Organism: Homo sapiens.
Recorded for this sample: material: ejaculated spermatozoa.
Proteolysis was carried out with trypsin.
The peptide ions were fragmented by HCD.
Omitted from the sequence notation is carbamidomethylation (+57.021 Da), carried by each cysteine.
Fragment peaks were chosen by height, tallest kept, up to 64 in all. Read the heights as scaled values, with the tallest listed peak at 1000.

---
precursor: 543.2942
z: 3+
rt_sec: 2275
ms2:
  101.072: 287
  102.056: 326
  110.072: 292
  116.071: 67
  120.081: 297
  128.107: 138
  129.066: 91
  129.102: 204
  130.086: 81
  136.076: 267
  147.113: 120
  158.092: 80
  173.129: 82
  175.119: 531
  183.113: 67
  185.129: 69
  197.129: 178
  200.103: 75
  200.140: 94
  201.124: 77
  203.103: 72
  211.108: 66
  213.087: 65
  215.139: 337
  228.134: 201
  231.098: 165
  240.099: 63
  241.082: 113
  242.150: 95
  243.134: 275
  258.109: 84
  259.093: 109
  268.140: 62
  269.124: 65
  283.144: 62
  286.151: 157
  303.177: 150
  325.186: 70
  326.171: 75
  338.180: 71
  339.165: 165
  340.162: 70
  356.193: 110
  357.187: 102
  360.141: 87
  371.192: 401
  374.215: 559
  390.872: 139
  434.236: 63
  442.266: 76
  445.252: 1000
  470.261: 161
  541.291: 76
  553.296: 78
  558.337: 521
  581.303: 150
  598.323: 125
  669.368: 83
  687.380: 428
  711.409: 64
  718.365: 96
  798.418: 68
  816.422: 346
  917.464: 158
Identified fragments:
ion	m/z
y1	175.119
y2	303.177
y3	374.215
y4	445.252
y5	558.337
y6	687.380
y7	816.422
y8	917.464
b2	243.134
b3	371.192
b4	470.261
b5	598.323
b6	711.409
y1-NH3	158.092
y2-NH3	286.151
y3-NH3	357.187
y6-H2O	669.368
y7-H2O	798.418
a2	215.139
a4	442.266
int. LA	185.129
int. AQ	200.103
int. QV-CO	200.140
int. TE-CO	203.103
int. TE-H2O	213.087
int. QV	228.134
int. TE	231.098
int. EQ-H2O	240.099
int. EE-H2O	241.082
int. QL	242.150
int. EQ	258.109
int. EE	259.093
int. QVQ	356.193
int. TEE	360.141
imm(Q)	101.072
imm(E)	102.056
Call: LEQVQLTEELAAQR - confident
Formula: C69H118N20O25 | Monoisotopic mass: 1626.8577 Da | Error: +1.9 ppm | Intensity explained: 70% | Species: Homo sapiens | Stretches of unproven order: L1-E2